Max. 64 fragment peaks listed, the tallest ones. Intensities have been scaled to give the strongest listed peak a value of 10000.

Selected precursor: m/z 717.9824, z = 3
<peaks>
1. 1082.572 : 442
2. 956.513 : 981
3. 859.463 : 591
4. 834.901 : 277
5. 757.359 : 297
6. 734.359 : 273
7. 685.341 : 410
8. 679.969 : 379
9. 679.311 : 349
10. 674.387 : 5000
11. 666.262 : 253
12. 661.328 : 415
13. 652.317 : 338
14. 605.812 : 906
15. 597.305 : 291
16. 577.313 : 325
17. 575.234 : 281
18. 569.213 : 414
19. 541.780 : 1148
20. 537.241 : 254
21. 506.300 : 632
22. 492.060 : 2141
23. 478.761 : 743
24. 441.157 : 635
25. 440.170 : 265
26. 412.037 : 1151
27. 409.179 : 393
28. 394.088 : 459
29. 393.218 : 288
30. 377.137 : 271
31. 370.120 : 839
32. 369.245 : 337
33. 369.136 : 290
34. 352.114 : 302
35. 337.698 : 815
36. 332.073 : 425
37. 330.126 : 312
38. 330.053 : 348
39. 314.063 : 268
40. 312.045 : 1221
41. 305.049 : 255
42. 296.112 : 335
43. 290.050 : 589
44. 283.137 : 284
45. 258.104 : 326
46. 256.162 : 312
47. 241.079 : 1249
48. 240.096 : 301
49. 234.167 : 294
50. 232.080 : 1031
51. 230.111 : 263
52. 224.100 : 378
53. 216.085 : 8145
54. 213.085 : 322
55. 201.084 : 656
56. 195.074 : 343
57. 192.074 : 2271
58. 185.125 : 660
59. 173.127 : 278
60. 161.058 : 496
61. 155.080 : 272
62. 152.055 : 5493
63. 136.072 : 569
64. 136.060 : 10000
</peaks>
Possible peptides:
- QEEAEEQGAGS(+79.97)PGQPAHLAR(+10.01) (prob. 99%)
Modified residues: phosphorylation on S11 and a heavy SILAC label on R20
Monoisotopic mass: 2150.9258 Da
Precursor error: -0.2 ppm
Matched intensity: 29%
Bond coverage: 8 of 19
Protein's organism: Homo sapiens
Measured neutral mass: 2150.925 Da
What each peak is:
* 185.125 = y1
* 256.162 = y2
* 369.245 = y3
* 506.300 = y4
* 674.387 = y6
* 337.698 = y6^2
* 859.463 = y8
* 956.513 = y9
* 478.761 = y9^2
* 258.104 = b2
* 541.780 = y11-H3PO4^2
* 605.812 = y13-H3PO4^2
* 734.359 = y15-H3PO4^2
* 240.096 = b2-H2O
* 241.079 = b2-NH3
* 369.136 = b3-H2O
* 370.120 = b3-NH3
* 440.170 = b4-H2O
* 441.157 = b4-NH3
* 569.213 = b5-H2O
* 230.111 = a2
* 283.137 = internal-PGQ
* 330.126 = internal-EEA
* 393.218 = internal-AHLA

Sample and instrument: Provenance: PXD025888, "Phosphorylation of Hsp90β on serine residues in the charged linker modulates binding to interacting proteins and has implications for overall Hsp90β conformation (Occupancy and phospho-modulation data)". Taxon: Homo sapiens. The data come from Orbitrap Fusion.